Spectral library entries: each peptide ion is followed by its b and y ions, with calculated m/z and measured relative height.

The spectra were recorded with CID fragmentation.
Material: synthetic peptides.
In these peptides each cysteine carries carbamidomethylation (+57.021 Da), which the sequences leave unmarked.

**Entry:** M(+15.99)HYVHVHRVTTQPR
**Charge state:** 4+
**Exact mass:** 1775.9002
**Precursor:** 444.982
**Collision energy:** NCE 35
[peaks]
136.589|1 y2 2+, 143.054|1 b2 2+
175.119|1 y1, 200.619|1 y3 2+
224.586|1 b3 2+, 251.143|1 y4 2+
261.792|1 b6 3+, 272.172|3 y2
274.120|1 b4 2+, 285.102|3 b2
286.503|1 y7 3+, 301.666|1 y5 2+
307.478|1 b7 3+, 332.190|4 y8 3+
342.650|8 b5 2+, 351.201|1 y6 2+
359.512|2 b8 3+, 392.535|4 b9 3+
400.230|3 y3, 410.899|1 y10 3+
426.217|4 b10 3+, 429.251|100 y7 2+
448.165|1 b3, 497.781|47 y8 2+
498.276|47 y12 3+, 501.278|2 y4
502.586|2 b12 3+, 534.937|1 b13 3+
538.764|2 b8 2+, 547.233|38 b4
547.315|38 y9 2+, 588.298|2 b9 2+
602.326|2 y5, 615.844|7 y10 2+
638.822|1 b10 2+, 665.379|2 y11 2+
684.292|5 b5, 701.394|1 y6
746.910|2 y12 2+, 753.375|1 b12 2+
783.361|1 b6, 815.440|1 y13 2+
857.495|1 y7

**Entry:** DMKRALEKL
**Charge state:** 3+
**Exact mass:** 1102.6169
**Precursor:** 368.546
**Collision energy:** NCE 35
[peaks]
132.102|11 y1, 188.088|1 b3 2+
195.123|1 y3 2+, 247.075|8 b2
260.197|5 y2, 266.139|2 b4 2+
301.658|3 b5 2+, 365.235|1 y6 2+
375.170|1 b3, 389.239|2 y3
422.721|5 b7 2+, 429.282|100 y7 2+
486.768|66 b8 2+, 494.802|25 y8 2+
502.324|2 y4, 531.271|1 b4
573.361|3 y5, 602.308|1 b5
715.392|1 b6, 729.462|2 y6
844.435|3 b7, 857.557|1 y7

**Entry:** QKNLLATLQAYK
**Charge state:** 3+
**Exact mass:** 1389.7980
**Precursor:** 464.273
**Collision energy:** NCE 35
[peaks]
147.113|7 y1, 186.106|1 b3 2+
191.110|3 y3 2+, 242.648|2 b4 2+
255.140|2 y4 2+, 257.161|1 b2
299.190|52 b5 2+, 310.176|19 y2
311.682|44 y5 2+, 334.708|30 b6 2+
362.205|54 y6 2+, 371.204|13 b3
381.213|17 y3, 385.232|28 b7 2+
397.724|53 y7 2+, 441.774|39 b8 2+
454.266|18 y8 2+, 484.288|8 b4
505.803|14 b9 2+, 509.272|63 y4
541.322|17 b10 2+, 567.830|4 y10 2+
597.372|21 b5, 622.356|53 y5
668.409|24 b6, 723.404|67 y6
769.457|5 b7, 794.441|100 y7
882.541|1 b8, 907.525|1 y8

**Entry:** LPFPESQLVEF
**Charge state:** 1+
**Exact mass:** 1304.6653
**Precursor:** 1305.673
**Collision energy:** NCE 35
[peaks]
394.197|1 y3, 455.265|1 b4
507.281|1 y4, 584.308|14 b5
635.340|2 y5, 671.340|5 b6
722.372|3 y6, 799.398|37 b7
851.415|2 y7, 912.483|43 b8
948.467|63 y8, 1011.551|97 b9
1095.536|22 y9, 1140.594|100 b10
1192.589|11 y10

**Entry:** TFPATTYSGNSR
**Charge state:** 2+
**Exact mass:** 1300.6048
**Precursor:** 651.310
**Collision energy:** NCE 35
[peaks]
249.123|2 b2, 262.151|1 y2
342.159|1 y6 2+, 346.176|1 b3
376.194|1 y3, 392.683|1 y7 2+
417.213|1 b4, 433.215|2 y4
443.207|1 y8 2+, 518.261|10 b5
520.247|3 y5, 527.252|100 y10 2+
619.309|2 b6, 683.311|4 y6
782.372|1 b7, 784.358|3 y7
869.404|1 b8, 885.406|3 y8
926.425|1 b9, 956.443|1 y9
1040.468|1 b10, 1053.496|13 y10
1127.500|1 b11, 1200.564|1 y11

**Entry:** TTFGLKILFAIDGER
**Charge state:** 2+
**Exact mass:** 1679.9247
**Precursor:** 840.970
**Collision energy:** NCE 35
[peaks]
304.162|1 y2, 350.171|1 b3
361.183|8 y3, 381.231|1 b7 2+
404.203|1 y7 2+, 407.193|1 b4
437.773|1 b8 2+, 460.745|1 y8 2+
476.210|2 y4, 511.308|1 b9 2+
517.287|1 y9 2+, 520.277|38 b5
581.335|100 y10 2+, 589.294|3 y5
603.368|1 b11 2+, 637.877|1 y11 2+
648.372|3 b6, 660.331|6 y6
666.388|2 y12 2+, 689.392|1 b13 2+
739.922|6 y13 2+, 761.456|7 b7
790.446|2 y14 2+, 807.400|13 y7
874.540|3 b8, 920.484|20 y8
1021.608|2 b9, 1033.568|21 y9
1092.645|2 b10, 1161.663|10 y10
1205.729|2 b11, 1274.747|1 y11
1320.756|6 b12, 1331.768|2 y12
1377.778|1 b13, 1478.837|1 y13
1506.820|1 b14, 1579.884|1 y14